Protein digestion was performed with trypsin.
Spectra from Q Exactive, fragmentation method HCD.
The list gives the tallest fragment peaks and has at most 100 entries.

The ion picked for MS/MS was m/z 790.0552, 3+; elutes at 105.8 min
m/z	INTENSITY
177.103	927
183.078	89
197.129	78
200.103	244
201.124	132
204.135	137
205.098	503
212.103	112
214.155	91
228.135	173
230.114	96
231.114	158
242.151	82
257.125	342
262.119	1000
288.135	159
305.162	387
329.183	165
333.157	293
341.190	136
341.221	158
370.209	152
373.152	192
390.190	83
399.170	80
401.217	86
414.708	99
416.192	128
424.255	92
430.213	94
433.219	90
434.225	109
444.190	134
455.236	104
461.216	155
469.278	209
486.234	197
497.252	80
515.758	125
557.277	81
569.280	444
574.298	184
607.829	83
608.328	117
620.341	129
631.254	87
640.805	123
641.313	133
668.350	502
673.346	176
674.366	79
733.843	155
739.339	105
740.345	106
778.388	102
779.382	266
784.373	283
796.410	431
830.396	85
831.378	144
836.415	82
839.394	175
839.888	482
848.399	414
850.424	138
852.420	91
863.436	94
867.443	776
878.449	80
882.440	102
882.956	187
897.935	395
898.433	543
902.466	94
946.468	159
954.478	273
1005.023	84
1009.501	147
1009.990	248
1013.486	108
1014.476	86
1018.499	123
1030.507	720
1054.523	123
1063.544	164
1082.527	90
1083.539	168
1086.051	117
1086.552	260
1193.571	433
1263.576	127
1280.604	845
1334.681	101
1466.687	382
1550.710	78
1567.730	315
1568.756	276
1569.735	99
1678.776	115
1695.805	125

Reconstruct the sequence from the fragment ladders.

In neutral form, the 3+ precursor at m/z 790.0552 has a mass of 2367.144 Da.

In the y series, reading runs from the C-terminus and begins at water plus a proton (19.018):
y2 204.135: +185.117 = perhaps G + K (order unknown)
y3 341.190: +137.055 = H
y4 455.236: +114.046 = N
y5 569.280: +114.044 = N
y6 668.350: +99.070 = V
y7 796.410: +128.060 = Q
y8 867.443: +71.033 = A
y9 1030.507: +163.064 = Y
y10 1193.571: +163.064 = Y
y11 1280.604: +87.033 = S
y12 1466.687: +186.083 = W
y13 1567.730: +101.043 = T
y14 1695.805: +128.075 = Q
Step from the final y ion to the whole peptide (MH+): 672.35 = a gap that this step does not resolve

The b ions, taken from the N-terminus, build up from a proton (1.007):
b2 205.098: +204.091 = perhaps F + G (order unknown)
b3 262.119: +57.021 = G
b4 333.157: +71.038 = A
b5 461.216: +128.059 = Q
b6 574.298: +113.082 = L/I
b ion 902.466: +328.168 = a gap that this step does not resolve

b 574.298 plus y 1695.805 differs from the neutral mass plus two protons by 99.06 = V

The steps fix {204.091}GAQLVQTWSYYAQVNNH{185.117}, where a mass stands for residues that they leave open. L stands for leucine or isoleucine, which have the same mass.

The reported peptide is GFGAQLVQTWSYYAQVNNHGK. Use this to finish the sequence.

Gap 204.091 -> GF (204.090)
Gap 185.117 -> GK (185.116)
Whole peptide: calculated 2367.140 Da, measured 2367.144.

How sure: 0.99
Fragment matches:
262.12: b3
177.10: a2
1280.60: y11
867.44: y8
1030.51: y9
898.43: y15^2 iso1
205.10: b2
668.35: y6
839.89: y14-17^2
569.28: y5
1193.57: y10
796.41: y7
848.40: y14^2
897.94: y15^2
305.16: a4
1466.69: y12
257.13: internal GAQ
1567.73: y13
333.16: b4
784.37: y13^2
954.48: y16^2
779.38: y7-17
1009.99: y17-17^2
200.10: internal AQ
469.28: internal QLVQ
574.30: b6
839.39: y14-18^2
228.14: internal VQ
329.18: internal VQT
288.14: internal TW
341.22: internal QLV
461.22: b5
733.84: y12^2
370.21: internal GAQL
1009.50: y17-18^2
850.42: y8-17
204.14: y2
341.19: y3
444.19: b5-17
641.31: y11^2 iso1
416.19: internal QTW
1263.58: y11-17
1695.81: y14
515.76: y9^2
1018.50: y17^2
640.81: y11^2
1678.78: y14-17
212.10: internal QT-18
434.23: y8^2
1013.49: y9-17
455.24: y4
230.11: internal QT
902.47: b9
214.16: internal QL-28
433.22: a5
1082.53: y19^2
390.19: y7-17^2
242.15: internal QL
557.28: b6-17
1550.71: y13-17